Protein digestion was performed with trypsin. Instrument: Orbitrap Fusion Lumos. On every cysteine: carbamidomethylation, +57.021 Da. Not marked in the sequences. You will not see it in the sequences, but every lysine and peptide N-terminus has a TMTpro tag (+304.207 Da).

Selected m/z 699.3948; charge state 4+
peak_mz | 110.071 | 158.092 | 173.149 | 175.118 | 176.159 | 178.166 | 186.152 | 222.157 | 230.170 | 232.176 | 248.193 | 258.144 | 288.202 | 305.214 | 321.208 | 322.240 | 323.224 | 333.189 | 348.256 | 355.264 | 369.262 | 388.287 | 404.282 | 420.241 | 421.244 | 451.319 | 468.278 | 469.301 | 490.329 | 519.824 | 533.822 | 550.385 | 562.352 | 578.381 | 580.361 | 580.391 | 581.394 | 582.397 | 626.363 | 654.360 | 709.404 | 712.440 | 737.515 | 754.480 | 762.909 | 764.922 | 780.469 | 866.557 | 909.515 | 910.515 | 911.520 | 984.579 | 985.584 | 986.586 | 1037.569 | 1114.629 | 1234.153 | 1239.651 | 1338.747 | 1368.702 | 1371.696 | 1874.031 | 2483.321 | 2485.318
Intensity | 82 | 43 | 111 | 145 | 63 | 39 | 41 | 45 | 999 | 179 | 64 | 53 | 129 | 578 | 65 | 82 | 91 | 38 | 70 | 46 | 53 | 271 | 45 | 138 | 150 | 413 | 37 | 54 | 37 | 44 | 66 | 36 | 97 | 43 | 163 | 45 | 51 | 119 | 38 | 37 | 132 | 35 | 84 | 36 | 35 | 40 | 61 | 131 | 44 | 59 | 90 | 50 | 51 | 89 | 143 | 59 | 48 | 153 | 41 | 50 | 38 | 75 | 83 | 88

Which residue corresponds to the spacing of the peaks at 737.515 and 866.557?
Subtraction gives 129.042, which matches the residue mass of glutamate (E) (129.043).

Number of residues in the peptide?
14 residues in total.

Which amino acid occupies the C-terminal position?
Lysine, K.

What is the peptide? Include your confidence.
- KEAEQGSGEEKEEK [firm, 99%]

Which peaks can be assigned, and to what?
305.21 is cleaved tag; 369.26 is b1^2+; 451.32 is y1; 469.30 is b3^2+; 533.82 is b4^2+; 562.35 is y2-H2O; 580.36 is y2; 626.36 is b6^2+; 709.40 is y3; 737.52 is b1; 762.91 is b9^2+; 866.56 is b2; 1338.75 is b7